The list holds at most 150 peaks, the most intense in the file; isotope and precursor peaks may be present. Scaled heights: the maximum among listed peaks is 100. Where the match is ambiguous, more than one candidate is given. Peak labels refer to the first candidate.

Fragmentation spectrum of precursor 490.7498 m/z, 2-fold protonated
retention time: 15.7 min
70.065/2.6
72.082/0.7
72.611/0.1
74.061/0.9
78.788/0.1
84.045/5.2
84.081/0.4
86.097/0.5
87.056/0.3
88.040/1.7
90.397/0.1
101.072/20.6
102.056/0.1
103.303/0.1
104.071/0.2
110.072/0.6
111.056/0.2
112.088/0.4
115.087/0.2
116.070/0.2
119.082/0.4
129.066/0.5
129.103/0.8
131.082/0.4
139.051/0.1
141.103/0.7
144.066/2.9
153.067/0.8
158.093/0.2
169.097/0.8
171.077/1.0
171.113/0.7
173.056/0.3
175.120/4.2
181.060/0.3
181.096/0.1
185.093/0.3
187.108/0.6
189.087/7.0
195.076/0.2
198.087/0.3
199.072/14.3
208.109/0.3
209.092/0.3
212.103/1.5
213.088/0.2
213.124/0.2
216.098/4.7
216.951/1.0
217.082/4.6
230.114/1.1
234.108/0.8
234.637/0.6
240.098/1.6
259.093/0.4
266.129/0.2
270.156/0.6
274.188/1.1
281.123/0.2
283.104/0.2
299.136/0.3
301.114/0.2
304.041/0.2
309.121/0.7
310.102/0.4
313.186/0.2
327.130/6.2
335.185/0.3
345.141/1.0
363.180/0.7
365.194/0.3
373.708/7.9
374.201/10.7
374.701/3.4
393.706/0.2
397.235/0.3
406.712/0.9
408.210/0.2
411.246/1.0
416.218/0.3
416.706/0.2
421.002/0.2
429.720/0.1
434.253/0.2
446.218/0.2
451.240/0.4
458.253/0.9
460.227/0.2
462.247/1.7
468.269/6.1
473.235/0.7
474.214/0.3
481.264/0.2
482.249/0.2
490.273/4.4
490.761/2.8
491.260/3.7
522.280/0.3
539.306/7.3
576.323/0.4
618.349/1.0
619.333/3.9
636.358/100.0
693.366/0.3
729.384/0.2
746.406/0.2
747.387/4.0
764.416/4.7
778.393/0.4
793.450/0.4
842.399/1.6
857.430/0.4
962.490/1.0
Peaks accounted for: 636.358 y6; 101.072 immonium Q; 199.072 b2-H2O; 374.201 y7-NH3(2+); 539.306 y5; 189.087 a2; 327.130 b3-H2O; 468.269 y4; 84.045 immonium Q-NH3; 764.416 y7; 217.082 b2; 175.120 y1; 747.387 y7-NH3; 619.333 y6-NH3; 374.701 y7-NH3(2+) isotope; 70.065 immonium P; 88.040 a1; 462.247 PAGHV internal; 212.103 TQ-H2O internal; 274.188 y2; 230.114 TQ internal; 411.246 y3; 345.141 b3; 74.061 immonium T; 169.097 PA internal; 363.180 PAGH internal; 72.082 immonium V; 141.103 PA-CO internal; 270.156 y5(2+); 110.072 immonium H; 234.637 y4(2+); 129.066 AG internal; 112.088 immonium R-NH3; 451.240 y4-NH3; 365.194 AGHV internal; 522.280 y5-NH3; 158.093 y1-NH3
Hits: {"DTQPAGHVR": "99%"}
Modified residues: none | Chemical formula: C40H65N15O14 | Calculated monoisotopic mass: 979.4835 Da | Mass error: +1.5 ppm | Bonds covered: 7 of 8 | From protein: Ras-associated and pleckstrin homology domains-containing protein 1 (RAPH1, Q70E73) | Residues: 560-568 | Protein's organism: Homo sapiens | Neutral mass: 979.485 Da | Residues the ladder does not order: D1-T2

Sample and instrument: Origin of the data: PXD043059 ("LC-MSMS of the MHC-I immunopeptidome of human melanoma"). The sample is from Homo sapiens. Recorded for this sample: extract: MHC class I immunoprecipitated peptides. Was there a digestion step? No, the peptides were measured without protease treatment. The data come from orbitrap.